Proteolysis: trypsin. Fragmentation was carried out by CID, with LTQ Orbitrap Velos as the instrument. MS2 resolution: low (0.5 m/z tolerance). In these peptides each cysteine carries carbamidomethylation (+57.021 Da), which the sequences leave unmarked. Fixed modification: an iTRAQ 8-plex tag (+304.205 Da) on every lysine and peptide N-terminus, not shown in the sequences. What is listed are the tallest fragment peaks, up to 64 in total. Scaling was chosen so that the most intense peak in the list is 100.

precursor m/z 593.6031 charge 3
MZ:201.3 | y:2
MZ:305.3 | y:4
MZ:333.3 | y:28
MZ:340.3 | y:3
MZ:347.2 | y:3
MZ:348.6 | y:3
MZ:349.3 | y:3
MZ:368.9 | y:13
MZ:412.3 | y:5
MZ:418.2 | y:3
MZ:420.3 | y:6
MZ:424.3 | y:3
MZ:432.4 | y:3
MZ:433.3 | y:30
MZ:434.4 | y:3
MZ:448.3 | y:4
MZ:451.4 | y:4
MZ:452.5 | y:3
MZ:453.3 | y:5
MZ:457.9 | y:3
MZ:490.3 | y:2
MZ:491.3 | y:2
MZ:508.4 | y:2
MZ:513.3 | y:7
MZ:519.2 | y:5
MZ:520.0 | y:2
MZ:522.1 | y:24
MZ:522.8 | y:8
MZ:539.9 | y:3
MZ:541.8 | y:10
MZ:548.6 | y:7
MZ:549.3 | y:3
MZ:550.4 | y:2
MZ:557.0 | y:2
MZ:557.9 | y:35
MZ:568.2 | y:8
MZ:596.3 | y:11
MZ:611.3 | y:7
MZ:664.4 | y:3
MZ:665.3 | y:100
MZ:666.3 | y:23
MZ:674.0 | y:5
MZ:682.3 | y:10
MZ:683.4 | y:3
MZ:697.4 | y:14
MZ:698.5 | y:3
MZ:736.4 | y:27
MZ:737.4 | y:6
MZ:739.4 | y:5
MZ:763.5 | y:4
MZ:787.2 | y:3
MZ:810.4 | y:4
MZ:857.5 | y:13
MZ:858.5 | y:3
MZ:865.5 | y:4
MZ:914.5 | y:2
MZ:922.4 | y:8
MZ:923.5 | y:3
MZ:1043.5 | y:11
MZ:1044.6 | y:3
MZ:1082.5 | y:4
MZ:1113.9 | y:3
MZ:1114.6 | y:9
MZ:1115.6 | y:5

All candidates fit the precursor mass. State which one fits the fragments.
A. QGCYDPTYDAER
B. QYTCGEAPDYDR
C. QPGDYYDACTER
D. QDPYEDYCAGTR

The answer is B.

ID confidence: 99%
Marked peaks: 333.3 [y5²⁺], 368.9 [y6²⁺], 433.3 [b1 or y7²⁺], 453.3 [y3], 522.1 [b6²⁺], 541.8 [y9²⁺], 557.9 [b7²⁺], 568.2 [y4], 596.3 [b2], 665.3 [y5], 666.3 [y5 M+1], 674.0 [y11²⁺], 697.4 [b3], 698.5 [b3 M+1], 736.4 [y6], 737.4 [y6 M+1], 857.5 [b4], 858.5 [b4 M+1], 865.5 [y7], 914.5 [b5], 922.4 [y8], 923.5 [y8 M+1], 1043.5 [b6], 1044.6 [b6 M+1], 1082.5 [y9], 1114.6 [b7], 1115.6 [b7 M+1]